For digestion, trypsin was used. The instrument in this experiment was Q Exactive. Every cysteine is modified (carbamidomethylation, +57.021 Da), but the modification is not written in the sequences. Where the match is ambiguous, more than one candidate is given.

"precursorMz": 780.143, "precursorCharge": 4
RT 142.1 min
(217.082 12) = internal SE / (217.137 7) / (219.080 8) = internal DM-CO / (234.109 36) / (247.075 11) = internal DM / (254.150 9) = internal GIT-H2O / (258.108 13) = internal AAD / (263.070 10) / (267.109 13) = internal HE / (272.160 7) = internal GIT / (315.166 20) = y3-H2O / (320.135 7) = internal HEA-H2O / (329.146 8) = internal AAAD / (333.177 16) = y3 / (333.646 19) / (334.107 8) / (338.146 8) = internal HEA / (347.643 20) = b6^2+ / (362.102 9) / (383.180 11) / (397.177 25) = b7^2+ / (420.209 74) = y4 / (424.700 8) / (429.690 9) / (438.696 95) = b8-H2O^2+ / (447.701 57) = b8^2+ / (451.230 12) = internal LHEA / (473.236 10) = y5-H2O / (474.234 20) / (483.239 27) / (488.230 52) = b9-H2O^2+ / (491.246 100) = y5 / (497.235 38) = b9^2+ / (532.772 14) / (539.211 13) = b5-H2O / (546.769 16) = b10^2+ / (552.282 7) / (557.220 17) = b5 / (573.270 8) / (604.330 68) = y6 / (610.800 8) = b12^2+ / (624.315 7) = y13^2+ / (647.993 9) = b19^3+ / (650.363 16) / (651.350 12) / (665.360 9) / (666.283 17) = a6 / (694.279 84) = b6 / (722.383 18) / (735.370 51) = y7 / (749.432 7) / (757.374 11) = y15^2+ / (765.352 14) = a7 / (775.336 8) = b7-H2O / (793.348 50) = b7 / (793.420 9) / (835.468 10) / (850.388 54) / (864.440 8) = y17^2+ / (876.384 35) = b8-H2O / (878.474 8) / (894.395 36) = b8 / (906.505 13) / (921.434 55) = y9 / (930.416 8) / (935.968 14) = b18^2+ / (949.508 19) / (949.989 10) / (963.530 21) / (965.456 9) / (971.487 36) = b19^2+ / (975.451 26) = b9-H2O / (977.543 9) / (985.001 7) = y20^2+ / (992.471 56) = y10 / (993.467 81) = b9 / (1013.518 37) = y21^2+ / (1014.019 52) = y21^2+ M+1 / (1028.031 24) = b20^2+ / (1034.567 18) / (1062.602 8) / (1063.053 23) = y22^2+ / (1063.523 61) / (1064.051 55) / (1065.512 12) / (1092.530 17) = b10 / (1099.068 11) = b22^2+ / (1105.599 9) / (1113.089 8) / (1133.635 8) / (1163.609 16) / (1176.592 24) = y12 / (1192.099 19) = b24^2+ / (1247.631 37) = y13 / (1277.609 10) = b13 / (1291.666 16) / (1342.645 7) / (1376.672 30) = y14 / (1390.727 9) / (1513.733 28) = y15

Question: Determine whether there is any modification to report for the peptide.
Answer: Yes, cyclisation to pyroglutamate on the N-terminus.

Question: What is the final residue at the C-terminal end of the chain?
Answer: K, lysine.

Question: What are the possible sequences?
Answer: (pyro)-QSDKDHVTVVGAGITLHEALAAADMLASEGK (99%)

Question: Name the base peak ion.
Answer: m/z 491.246, ion y5, the last 5 residues (ASEGK), charge 1+.

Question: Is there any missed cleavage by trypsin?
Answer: Yes, 1; the enzyme did not cut after K4.

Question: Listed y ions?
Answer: y3, y4, y5, y6, y7, y9, y10, y12, y13, y14, y15, y17, y20, y21 and y22.